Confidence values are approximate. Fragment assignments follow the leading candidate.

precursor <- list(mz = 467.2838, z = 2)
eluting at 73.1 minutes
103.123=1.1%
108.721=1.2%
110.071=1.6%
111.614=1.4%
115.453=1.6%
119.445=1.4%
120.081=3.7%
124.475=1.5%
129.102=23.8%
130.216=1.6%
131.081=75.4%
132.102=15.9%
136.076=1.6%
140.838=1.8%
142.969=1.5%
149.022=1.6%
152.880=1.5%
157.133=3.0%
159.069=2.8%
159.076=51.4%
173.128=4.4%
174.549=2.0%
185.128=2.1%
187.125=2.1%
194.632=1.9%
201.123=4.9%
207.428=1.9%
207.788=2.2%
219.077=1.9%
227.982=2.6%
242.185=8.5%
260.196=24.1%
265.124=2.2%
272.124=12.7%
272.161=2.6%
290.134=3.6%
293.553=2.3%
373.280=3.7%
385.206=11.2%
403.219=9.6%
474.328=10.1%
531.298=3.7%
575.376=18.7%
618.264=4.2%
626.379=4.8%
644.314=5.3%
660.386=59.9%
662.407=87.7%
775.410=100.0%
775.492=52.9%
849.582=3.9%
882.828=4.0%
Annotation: y1 +L (132.102), y2 +K (260.196), y3 +L (373.280), y4 +T (474.328), y5 +T (575.376), y6 +S (662.407), y7 +I (775.492), b2 +SA (159.076), b3 +I (272.161), y2-H2O (242.185), a2 (131.081), int(AI-CO) (157.133), int(IS-CO) (173.128), int(AI) (185.128), int(IS) (201.123), int(STT-H2O) (272.124), int(STT) (290.134), int(ISTT) (403.219)
Call: SAISTTLKL
Estimated probability: 0.99
Next best: none in contention
Chemical formula: C41H76N10O14 | Mass error: -1.3 ppm | Share of listed intensity explained: 60% | Backbone bonds with an ion: 7 of 8 | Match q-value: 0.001 | Observed mass: 932.553 Da

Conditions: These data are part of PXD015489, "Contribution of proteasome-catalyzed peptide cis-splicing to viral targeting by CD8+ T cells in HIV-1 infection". Taxonomy: Homo sapiens. The sample: strain: CD4.221 HLA-C*03:03 transfectant; material: B cell line cells; treatment: HIV-1 NL4-3 infection; extract: HLA class I-bound peptides (W6/32 immunoprecipitation). Sample preparation did not include digestion with a protease. MS used: Orbitrap Fusion Lumos.